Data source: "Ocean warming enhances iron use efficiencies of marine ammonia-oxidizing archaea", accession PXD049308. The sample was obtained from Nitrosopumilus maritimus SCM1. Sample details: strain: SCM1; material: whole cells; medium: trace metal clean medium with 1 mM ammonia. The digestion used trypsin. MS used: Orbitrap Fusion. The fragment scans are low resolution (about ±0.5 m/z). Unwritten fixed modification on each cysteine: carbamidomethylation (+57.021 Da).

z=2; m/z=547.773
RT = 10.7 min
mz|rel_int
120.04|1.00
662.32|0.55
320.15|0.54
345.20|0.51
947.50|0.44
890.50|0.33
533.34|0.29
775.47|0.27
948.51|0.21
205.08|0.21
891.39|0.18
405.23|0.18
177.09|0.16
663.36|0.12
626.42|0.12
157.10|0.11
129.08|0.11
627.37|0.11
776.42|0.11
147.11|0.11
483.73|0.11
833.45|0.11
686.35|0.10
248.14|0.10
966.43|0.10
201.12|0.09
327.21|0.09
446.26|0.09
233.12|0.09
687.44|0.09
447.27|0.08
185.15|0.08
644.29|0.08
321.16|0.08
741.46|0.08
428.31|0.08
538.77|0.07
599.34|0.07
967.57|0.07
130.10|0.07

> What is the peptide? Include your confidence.
FGDIESTPTK
Probability correct: 99%
Other possibilities: n/a

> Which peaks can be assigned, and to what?
129.08 = y1-H2O+, 147.11 = y1+, 177.09 = a2+, 205.08 = b2+, 248.14 = y2+, 320.15 = b3+, 327.21 = y3-H2O+, 345.20 = y3+, 405.23 = a4+, 428.31 = y4-H2O+, 446.26 = y4+, 533.34 = y5+, 538.77 = p-H2O++, 644.29 = y6-H2O+, 662.32 = y6+, 663.36 = y6+ isotope, 775.47 = y7+, 776.42 = y7+ isotope, 890.50 = y8+, 891.39 = y8+ isotope, 947.50 = y9+

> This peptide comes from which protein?
Uncharacterized protein (Nmar_0195, A9A1X0), residues 66 to 75.

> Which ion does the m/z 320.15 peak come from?
m/z 320.15 is due to b3+, that is, the first 3 residues (FGD), charge 1+.

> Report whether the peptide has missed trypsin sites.
No site was missed.

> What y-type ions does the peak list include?
y1, y2, y3, y4, y5, y6, y7, y8 and y9.